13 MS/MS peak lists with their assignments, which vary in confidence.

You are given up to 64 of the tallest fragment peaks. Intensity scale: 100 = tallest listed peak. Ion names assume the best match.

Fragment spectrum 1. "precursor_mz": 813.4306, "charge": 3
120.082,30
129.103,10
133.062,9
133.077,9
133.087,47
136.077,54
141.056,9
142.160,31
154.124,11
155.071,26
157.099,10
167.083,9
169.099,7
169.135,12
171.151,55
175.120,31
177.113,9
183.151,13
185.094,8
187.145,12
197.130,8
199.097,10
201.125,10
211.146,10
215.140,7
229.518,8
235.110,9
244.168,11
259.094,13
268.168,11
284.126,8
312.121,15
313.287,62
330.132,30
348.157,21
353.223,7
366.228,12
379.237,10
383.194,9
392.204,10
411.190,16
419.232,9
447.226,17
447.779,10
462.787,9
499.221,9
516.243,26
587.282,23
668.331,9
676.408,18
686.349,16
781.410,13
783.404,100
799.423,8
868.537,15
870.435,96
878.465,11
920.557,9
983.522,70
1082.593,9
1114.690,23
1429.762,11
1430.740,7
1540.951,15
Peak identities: 175.120 [y1 +R]; 516.243 [y4 +PED]; 587.282 [y5 +A]; 686.349 [y6 +V]; 783.404 [y7 +P]; 392.204 [y7++]; 870.435 [y8 +S]; 983.522 [y9 +I]; 1082.593 [y10 +V]; 259.094 [b2 +EE]; 330.132 [b3 +A]; 799.423 [b8]; 499.221 [y4-NH3]; 312.121 [b3-H2O]; 411.190 [b4-H2O]; 668.331 [b7-H2O]; 781.410 [b8-H2O]; 878.465 [b9-H2O]; 157.099 [int(PS-CO)]; 167.083 [int(PS-H2O)]; 169.099 [int(AP)]; 169.135 [int(PV-CO)]; 183.151 [int(IP-CO)]; 185.094 [int(PS)]; 197.130 [int(PV)]; 201.125 [int(SI)]; 211.146 [int(IP)]; 268.168 [int(PVA)]; 348.157 [int(PSY)]; 447.226 [int(PSYV)]; 136.077 [Y immonium]
Best hit: EEAVLGSIPLPSYVISPVAPEDR, confident, 99%
Modified residues: none
Cleavages seen: 11 of 22
Organism: Homo sapiens

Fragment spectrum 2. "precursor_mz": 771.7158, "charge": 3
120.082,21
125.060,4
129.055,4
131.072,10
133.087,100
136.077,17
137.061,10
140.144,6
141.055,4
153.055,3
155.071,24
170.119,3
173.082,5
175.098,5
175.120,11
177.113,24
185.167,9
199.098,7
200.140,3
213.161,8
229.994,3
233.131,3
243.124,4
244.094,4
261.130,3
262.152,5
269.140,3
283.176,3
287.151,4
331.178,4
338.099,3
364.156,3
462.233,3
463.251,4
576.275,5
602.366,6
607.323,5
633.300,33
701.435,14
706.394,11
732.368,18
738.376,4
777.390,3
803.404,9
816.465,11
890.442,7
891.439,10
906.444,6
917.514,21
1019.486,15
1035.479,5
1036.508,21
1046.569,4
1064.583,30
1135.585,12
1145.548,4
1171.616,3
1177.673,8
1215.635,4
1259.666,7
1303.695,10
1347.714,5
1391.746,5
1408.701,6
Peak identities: 175.120 [y1 +R]; 777.390 [y6]; 906.444 [y7 +E]; 1035.479 [y8 +E]; 1408.701 [y11 +PYI]; 890.442 [y14-NH3++]; 200.140 [a2]; 120.082 [F immonium]; 136.077 [Y immonium]
Best hit: QVTSTLFQPYIEEIC[+57.0215]ESLR, likely, 70%

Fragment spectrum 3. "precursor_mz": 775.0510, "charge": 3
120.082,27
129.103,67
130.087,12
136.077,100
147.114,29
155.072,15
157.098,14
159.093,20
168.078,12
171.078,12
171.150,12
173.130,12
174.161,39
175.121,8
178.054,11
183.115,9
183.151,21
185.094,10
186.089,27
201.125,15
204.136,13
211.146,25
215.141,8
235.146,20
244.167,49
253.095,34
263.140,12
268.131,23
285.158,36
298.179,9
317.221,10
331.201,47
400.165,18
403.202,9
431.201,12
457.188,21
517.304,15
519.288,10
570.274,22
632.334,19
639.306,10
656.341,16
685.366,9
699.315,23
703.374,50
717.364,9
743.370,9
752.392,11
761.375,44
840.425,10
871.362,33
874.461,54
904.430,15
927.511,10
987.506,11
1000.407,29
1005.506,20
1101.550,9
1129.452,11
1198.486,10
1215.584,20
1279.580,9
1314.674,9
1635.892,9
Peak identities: 147.114 [y1 +K]; 204.136 [y2 +G]; 317.221 [y3 +L]; 656.341 [y6 +HSD]; 904.430 [y8 +TM[+15.9949]]; 1279.580 [y11 +NNF]; 186.089 [b2 +QG]; 285.158 [b3 +V]; 129.103 [y1-H2O]; 130.087 [y1-NH3]; 840.425 [y8-CH4SO]; 1215.584 [y11-CH4SO]; 168.078 [b2-H2O]; 268.131 [b3-NH3]; 717.364 [b7-H2O]; 298.179 [int(SPL)]; 120.082 [F immonium]; 136.077 [Y immonium]
Best hit: QGVYVTSPLVNNFTM[+15.9949]HSDLGK, probable, 90%
Modified residues: oxidation on M15
Cleavages seen: 8 of 20
Organism: Homo sapiens

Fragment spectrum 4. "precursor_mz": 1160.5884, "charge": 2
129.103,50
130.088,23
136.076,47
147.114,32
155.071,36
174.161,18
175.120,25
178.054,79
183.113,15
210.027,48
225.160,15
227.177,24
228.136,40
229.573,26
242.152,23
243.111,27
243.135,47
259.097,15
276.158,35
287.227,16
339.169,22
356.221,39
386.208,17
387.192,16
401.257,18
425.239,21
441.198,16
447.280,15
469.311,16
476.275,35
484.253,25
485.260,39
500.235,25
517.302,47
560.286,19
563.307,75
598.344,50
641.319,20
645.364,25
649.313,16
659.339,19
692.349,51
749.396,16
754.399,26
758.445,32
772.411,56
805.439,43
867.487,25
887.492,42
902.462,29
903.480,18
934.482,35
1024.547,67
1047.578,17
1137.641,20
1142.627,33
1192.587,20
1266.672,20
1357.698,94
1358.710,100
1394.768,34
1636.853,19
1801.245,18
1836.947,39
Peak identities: 147.114 [y1 +K]; 276.158 [y2 +E]; 517.302 [y4 +LQ]; 645.364 [y5 +Q]; 758.445 [y6 +I]; 887.492 [y7 +E]; 1024.547 [y8 +H]; 1137.641 [y9 +I]; 1266.672 [y10 +E]; 1636.853 [y13 +ELQ]; 1836.947 [y15 +AE]; 228.136 [b2 +LN]; 484.253 [b4 +QQ]; 902.462 [b15++]; 129.103 [y1-H2O]; 130.088 [y1-NH3]; 386.208 [y3-H2O]; 387.192 [y3-NH3]; 339.169 [b3-NH3]
Best hit: LNQQAEELQEIHEIQLQEK, confident, 99%
Modified residues: none
Cleavages seen: 12 of 18
Organism: Homo sapiens

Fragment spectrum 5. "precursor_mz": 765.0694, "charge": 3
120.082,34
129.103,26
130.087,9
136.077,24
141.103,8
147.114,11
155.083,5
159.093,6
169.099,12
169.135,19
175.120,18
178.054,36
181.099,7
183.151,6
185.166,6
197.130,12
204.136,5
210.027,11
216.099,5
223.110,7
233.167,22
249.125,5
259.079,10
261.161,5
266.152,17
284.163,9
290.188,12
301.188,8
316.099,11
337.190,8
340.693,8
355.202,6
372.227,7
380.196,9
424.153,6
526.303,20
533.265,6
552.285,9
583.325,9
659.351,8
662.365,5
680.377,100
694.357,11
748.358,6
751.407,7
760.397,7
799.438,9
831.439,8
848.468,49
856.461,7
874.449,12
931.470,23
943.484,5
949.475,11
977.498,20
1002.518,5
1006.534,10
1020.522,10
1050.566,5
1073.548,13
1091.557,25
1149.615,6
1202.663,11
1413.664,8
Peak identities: 147.114 [y1 +K]; 301.188 [y3 +GP]; 526.303 [y5 +PQ]; 583.325 [y6 +G]; 680.377 [y7 +P]; 340.693 [y7++]; 129.103 [y1-H2O]; 130.087 [y1-NH3]; 284.163 [y3-NH3]; 380.196 [int(PGPQ)]; 120.082 [F immonium]
Best hit: GDRGFPGTPGIPGPLGHPGPQGPK, probable, 90%
Modified residues: none
Cleavages seen: 5 of 23
Organism: Homo sapiens
Another precursor seems to contribute: PLGSGAGPGPTGAAPVSAPAPGPGPAGK, charge 3, m/z 765.07; its peaks: 204.136 [y2]; 355.202 [b4]; 372.227 [y4]; 694.357 [b9]; 848.468 [y10]; 949.475 [b12]; 1006.534 [y12]; 1020.522 [b13]; 1091.557 [b14]; 1202.663 [y14]

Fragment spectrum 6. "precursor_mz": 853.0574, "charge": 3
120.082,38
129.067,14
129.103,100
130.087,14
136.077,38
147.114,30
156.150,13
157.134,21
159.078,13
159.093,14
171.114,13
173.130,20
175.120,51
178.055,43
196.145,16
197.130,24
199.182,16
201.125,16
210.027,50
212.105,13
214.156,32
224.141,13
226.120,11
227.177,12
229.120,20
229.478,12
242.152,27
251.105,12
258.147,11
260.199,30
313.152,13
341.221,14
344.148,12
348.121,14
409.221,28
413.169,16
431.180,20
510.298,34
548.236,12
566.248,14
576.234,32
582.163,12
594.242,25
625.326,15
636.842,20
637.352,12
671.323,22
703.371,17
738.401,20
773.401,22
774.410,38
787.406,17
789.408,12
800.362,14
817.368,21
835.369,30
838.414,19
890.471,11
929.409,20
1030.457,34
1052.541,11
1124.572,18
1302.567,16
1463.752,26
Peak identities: 175.120 [y1 +R]; 409.221 [y3 +SF]; 671.323 [y5 +FD]; 800.362 [y6 +E]; 929.409 [y7 +E]; 1030.457 [y8 +T]; 566.248 [y9++ +T]; 1302.567 [y11 +GN]; 242.152 [b2 +QL]; 224.141 [b2-H2O]; 214.156 [a2]; 313.152 [int(PSQ)]; 120.082 [F immonium]
Best hit: QLISEKPSQEDGNTTEEFDSFR, probable, 90%
Modified residues: none
Cleavages seen: 9 of 21
Organism: Homo sapiens

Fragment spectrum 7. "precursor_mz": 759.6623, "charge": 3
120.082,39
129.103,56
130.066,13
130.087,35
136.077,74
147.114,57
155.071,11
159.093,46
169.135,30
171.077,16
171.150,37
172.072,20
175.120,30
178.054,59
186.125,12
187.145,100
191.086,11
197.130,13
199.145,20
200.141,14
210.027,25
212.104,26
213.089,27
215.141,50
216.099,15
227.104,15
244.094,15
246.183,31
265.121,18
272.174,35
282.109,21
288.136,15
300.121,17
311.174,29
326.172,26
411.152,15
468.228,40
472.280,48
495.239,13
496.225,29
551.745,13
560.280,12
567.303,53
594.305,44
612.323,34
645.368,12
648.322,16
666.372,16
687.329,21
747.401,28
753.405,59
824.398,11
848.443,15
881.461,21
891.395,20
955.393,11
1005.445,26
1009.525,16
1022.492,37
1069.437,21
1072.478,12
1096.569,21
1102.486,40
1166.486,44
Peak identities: 147.114 [y1 +K]; 246.183 [y2 +V]; 648.322 [y5 +NC[+57.0215]Q]; 955.393 [y7 +C[+57.0215]M[+15.9949]]; 1069.437 [y8 +N]; 1166.486 [y9 +P]; 612.323 [b5]; 824.398 [b7 +PD]; 129.103 [y1-H2O]; 130.087 [y1-NH3]; 891.395 [y7-CH4SO]; 1102.486 [y9-CH4SO]; 495.239 [b4-H2O]; 496.225 [b4-NH3]; 594.305 [b5-H2O]; 300.121 [int(PDS)]; 159.093 [W immonium]
Best hit: QPTWVPDSEAPNC[+57.0215]M[+15.9949]NC[+57.0215]QVK, probable, 90%
Modified residues: carbamidomethylation on C13, oxidation on M14 and carbamidomethylation on C16
Cleavages seen: 8 of 18
Organism: Homo sapiens

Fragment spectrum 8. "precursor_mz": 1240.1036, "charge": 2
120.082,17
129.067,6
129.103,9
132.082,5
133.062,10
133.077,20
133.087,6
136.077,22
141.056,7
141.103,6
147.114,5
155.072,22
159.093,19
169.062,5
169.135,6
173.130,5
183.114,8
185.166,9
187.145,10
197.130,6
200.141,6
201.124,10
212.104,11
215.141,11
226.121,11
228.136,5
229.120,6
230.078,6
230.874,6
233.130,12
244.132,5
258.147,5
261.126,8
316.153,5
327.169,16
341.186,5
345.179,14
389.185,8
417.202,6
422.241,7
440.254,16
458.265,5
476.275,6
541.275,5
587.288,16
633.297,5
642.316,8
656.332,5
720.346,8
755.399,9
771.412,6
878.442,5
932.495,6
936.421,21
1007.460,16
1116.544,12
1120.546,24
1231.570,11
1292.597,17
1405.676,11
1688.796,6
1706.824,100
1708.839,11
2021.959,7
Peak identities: 147.114 [y1 +K]; 476.275 [y4 +SIE]; 720.346 [y6 +ED]; 936.421 [y8 +SE]; 1007.460 [y9 +A]; 1120.546 [y10 +L]; 1292.597 [y12 +GD]; 1405.676 [y13 +L]; 1706.824 [y16 +PGF]; 2021.959 [y19 +SDL]; 244.132 [b3 +GSV]; 345.179 [b4 +T]; 458.265 [b5 +L]; 129.103 [y1-H2O]; 258.147 [y2-H2O]; 226.121 [b3-H2O]; 327.169 [b4-H2O]; 440.254 [b5-H2O]; 642.316 [b7-H2O]; 755.399 [b8-H2O]; 173.130 [int(VT-CO)]; 183.114 [int(VT-H2O)]; 187.145 [int(TL-CO)]; 197.130 [int(TL-H2O)]; 201.124 [int(VT)]; 215.141 [int(TL)]; 229.120 [int(DL)]; 316.153 [int(LSD)]; 417.202 [int(TLSD)]; 587.288 [int(PGFLGD)]; 120.082 [F immonium]
Best hit: GSVTLSDLPGFLGDLASEEDSIEK, confident, 99%
Modified residues: none
Cleavages seen: 12 of 23
Organism: Homo sapiens

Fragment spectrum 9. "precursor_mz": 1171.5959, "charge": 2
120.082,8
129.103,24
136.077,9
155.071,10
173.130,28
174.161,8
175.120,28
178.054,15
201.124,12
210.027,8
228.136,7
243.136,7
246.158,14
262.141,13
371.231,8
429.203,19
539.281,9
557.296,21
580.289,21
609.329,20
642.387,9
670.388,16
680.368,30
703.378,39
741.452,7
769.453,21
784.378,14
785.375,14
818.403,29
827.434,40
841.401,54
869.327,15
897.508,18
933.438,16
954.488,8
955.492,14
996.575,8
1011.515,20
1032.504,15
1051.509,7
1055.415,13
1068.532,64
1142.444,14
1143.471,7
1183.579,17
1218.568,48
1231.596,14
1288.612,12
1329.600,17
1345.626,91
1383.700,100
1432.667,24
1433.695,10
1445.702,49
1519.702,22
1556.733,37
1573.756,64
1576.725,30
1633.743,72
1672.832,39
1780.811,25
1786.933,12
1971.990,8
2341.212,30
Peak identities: 175.120 [y1 +R]; 1672.832 [y15]; 1971.990 [y18 +ADL]; 371.231 [b3 +KLE]; 557.296 [b5 +AD]; 670.388 [b6 +L]; 539.281 [b5-H2O]; 642.387 [a6]
Best hit: KLEADLAQLSGEVEEAAQERR, possible, 60%

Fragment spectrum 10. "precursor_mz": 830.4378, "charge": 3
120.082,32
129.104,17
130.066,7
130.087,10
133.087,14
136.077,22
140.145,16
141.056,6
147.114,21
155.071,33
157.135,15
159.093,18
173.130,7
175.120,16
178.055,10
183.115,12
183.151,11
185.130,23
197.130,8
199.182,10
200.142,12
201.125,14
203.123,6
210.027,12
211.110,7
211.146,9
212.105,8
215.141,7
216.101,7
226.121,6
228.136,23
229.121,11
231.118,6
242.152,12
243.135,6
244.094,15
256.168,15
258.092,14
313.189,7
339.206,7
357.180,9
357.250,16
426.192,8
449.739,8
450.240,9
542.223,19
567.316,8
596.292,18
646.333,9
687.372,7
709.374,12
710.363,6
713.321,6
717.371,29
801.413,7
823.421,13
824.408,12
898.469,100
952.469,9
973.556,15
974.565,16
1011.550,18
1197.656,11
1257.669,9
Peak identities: 147.114 [y1 +K]; 357.250 [y3 +PL]; 687.372 [y6 +SNE]; 801.413 [y7 +N]; 898.469 [y8 +P]; 449.739 [y8++]; 1011.550 [y9 +I]; 1197.656 [y11 +SV]; 228.136 [b2 +LN]; 823.421 [b8]; 129.104 [y1-H2O]; 130.087 [y1-NH3]; 211.110 [b2-NH3]; 200.142 [a2]; 226.121 [int(PAG)]; 242.152 [int(AGI)]; 339.206 [int(PAGI)]; 357.180 [int(IDQ)]; 542.223 [int(PNSNE)]; 567.316 [int(PAGIID)]; 596.292 [int(PC[+57.0215]PAGI)]; 450.240 [y8++ M+1]
Best hit: LNPC[+57.0215]PAGIIDQLSVIPNSNEPLK, probable, 90%
Modified residues: carbamidomethylation on C4
Cleavages seen: 9 of 22
Organism: Homo sapiens

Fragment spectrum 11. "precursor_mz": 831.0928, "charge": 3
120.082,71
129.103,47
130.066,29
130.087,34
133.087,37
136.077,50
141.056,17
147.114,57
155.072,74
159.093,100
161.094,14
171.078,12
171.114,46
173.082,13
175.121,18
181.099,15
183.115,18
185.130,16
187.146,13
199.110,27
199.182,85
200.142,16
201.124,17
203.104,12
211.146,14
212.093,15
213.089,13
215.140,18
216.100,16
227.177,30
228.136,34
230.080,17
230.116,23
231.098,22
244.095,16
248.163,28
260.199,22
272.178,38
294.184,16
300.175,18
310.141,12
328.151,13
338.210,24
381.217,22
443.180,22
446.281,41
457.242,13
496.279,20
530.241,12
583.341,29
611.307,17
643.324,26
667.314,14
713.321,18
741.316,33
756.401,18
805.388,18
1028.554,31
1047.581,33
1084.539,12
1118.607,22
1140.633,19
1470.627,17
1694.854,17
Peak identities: 147.114 [y1 +K]; 260.199 [y2 +I]; 446.281 [y3 +W]; 583.341 [y4 +H]; 1047.581 [y8]; 1118.607 [y9 +A]; 1694.854 [y14]; 1084.539 [y18++]; 227.177 [b2 +LL]; 129.103 [y1-H2O]; 130.087 [y1-NH3]; 199.182 [a2]; 310.141 [int(PTE-H2O)]; 328.151 [int(PTE)]; 443.180 [int(PTED)]; 120.082 [F immonium]; 159.093 [W immonium]
Best hit: LLPTEDQSFNDLAHDVIHWIK, probable, 90%
Modified residues: none
Cleavages seen: 9 of 20
Organism: Homo sapiens

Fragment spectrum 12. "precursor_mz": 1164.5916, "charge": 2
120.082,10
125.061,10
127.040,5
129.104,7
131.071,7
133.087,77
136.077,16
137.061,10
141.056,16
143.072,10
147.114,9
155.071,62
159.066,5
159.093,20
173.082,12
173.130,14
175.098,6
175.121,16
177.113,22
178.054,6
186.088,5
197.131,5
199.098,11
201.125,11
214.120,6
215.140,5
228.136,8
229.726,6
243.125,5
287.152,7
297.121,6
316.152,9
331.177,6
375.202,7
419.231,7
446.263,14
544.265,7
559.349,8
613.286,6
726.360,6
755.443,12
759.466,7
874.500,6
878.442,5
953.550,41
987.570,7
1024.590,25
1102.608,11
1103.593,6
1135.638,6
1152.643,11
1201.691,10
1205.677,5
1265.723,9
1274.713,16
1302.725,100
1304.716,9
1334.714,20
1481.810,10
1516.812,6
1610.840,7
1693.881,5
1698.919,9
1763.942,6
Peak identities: 175.121 [y1 +R]; 755.443 [y6]; 953.550 [y8 +PT]; 1024.590 [y9 +A]; 1152.643 [y10 +Q]; 1265.723 [y11 +L]; 1481.810 [y13 +DT]; 1610.840 [y14 +E]; 1135.638 [y10-NH3]; 1693.881 [y15-CH4SO]; 159.093 [W immonium]
Best hit: GLTWLM[+15.9949]EDTLQAPTPLQIER, probable, 90%
Modified residues: oxidation on M6
Cleavages seen: 8 of 19
Organism: Homo sapiens

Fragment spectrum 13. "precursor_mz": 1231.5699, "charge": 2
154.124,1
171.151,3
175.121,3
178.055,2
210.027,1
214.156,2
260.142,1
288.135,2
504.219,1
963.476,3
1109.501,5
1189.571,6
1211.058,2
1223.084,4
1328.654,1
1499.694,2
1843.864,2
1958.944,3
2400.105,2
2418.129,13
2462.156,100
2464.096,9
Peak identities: 175.121 [y1 +R]; 963.476 [y8]; 1189.571 [y10 +PE]; 1958.944 [y16]; 288.135 [b2 +TW]; 504.219 [b4 +SE]; 1499.694 [b12]; 1328.654 [y11-NH3]; 260.142 [a2]; 2462.156 [precursor]
Best hit: TWSEVSYTYRPETQGQSWTR, probable, 90%
Modified residues: none
Cleavages seen: 5 of 19
Organism: Homo sapiens

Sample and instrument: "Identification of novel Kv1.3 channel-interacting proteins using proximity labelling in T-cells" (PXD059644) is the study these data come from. Sample origin: Homo sapiens. The protease used was trypsin. Which instrument? Q Exactive. The software merged each recognised isotope cluster into one peak at charge 1.